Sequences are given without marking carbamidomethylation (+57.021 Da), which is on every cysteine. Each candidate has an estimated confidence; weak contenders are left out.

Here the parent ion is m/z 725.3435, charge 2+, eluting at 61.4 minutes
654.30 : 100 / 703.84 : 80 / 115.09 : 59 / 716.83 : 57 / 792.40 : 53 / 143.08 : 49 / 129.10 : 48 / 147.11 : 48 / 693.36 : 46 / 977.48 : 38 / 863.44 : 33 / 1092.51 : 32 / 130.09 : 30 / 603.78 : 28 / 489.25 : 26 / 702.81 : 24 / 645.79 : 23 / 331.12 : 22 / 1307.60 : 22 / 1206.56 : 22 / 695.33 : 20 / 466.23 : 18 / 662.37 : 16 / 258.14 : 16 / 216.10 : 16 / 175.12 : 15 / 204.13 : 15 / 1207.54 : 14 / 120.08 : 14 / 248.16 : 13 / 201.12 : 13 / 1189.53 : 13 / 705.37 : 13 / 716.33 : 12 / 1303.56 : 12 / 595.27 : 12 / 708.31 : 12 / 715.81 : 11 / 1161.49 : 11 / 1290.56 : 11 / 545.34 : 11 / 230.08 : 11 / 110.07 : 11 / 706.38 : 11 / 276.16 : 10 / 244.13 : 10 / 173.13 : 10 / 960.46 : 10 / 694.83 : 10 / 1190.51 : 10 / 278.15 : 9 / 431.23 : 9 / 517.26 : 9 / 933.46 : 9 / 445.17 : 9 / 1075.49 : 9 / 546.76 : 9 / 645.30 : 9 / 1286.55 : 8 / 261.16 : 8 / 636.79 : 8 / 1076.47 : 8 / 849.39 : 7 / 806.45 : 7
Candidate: [Carbamyl]-VTNDNASCRLEK
Conf.: almost certain
Mods: carbamylation on the N-terminus
Formula: C56H96N20O23S
Precursor error: +3.2 ppm
Matched intensity: 66%
Neutral mass: 1448.672 Da
Fragment annotation: a1 (115.09), y1-H2O (129.10), y1-NH3 (130.09), b1 (143.08), y1 (147.11), TN internal (216.10), ND internal (230.08), b2 (244.13), y2-H2O (258.14), y2 (276.16), TND internal (331.12), TNDN internal (445.17), y8(2+) (489.25), y4 (545.34), y9(2+) (546.76), y10-NH3(2+) (595.27), y10(2+) (603.78), y11-H2O(2+) (645.30), y11-NH3(2+) (645.79), y11(2+) (654.30), y5 (705.37), parent-NH3(2+) (716.83), y6 (792.40), y7 (863.44), y8-NH3 (960.46), y8 (977.48), y9-NH3 (1075.49), y9 (1092.51), y10-NH3 (1189.53), y10 (1206.56), b11-NH3 (1286.55), y11-NH3 (1290.56), b11 (1303.56), y11 (1307.60)

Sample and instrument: This one is from Homo sapiens. Conditions of this sample: material: cell line; strain: KURAMOCHI. Peptides were generated by digestion with trypsin. Fragmentation used: HCD.